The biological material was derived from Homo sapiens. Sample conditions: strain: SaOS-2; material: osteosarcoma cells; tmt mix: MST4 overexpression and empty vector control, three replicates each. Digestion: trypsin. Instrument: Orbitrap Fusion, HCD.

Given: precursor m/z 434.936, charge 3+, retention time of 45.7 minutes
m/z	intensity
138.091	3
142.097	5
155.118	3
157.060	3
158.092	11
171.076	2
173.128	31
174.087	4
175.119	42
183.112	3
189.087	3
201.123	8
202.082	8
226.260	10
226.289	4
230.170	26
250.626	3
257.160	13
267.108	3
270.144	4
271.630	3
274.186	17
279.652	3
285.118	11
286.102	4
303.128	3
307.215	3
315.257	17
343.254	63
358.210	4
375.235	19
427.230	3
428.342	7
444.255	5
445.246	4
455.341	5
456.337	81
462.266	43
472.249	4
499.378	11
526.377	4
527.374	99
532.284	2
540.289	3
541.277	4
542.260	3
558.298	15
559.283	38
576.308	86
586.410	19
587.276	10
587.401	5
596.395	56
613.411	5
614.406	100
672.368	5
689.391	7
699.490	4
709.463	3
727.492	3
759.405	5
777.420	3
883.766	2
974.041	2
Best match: [+229.1629]-LLASINSTVR (prob. 0.99)
Share of listed intensity explained: 89%
Residues the ladder does not order: none
Labelled peaks: 158.092 is y1-NH3, 171.076 is int. ST-H2O, 173.128 is int. SI-CO, 174.087 is int. NS-CO, 175.119 is y1, 183.112 is int. SI-H2O, 189.087 is int. ST, 201.123 is int. SI, 202.082 is int. NS, 230.170 is cleaved tag, 257.160 is y2-NH3, 274.186 is y2, 279.652 is y5-H2O++, 285.118 is int. NST-H2O, 303.128 is int. NST, 315.257 is a1, 343.254 is b1, 358.210 is y3-NH3, 375.235 is y3, 428.342 is a2, 444.255 is y4-H2O, 456.337 is b2, 462.266 is y4, 499.378 is a3, 527.374 is b3, 558.298 is y5-H2O, 559.283 is y5-NH3, 576.308 is y5, 586.410 is a4, 596.395 is b4-H2O, 614.406 is b4, 672.368 is y6-NH3, 689.391 is y6, 699.490 is a5, 727.492 is b5, 759.405 is y7-NH3